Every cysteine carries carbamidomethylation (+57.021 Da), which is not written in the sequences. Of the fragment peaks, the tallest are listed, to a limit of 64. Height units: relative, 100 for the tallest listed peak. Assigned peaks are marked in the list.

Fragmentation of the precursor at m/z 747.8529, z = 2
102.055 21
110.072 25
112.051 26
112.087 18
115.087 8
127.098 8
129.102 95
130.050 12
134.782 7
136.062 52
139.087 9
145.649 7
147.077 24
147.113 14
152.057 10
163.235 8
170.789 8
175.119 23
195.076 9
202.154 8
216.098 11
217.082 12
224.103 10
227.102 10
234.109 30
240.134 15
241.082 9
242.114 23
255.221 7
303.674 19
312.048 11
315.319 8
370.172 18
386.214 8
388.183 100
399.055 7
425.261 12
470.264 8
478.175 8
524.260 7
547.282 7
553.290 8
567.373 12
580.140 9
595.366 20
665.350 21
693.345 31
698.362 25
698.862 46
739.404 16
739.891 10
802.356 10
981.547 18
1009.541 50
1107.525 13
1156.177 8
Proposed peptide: unidentified

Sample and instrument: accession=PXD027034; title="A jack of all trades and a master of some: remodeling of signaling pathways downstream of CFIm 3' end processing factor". Sample source (organism): Homo sapiens. Experimental condition: material: cultured cells (cell line). Instrument: Q Exactive HF.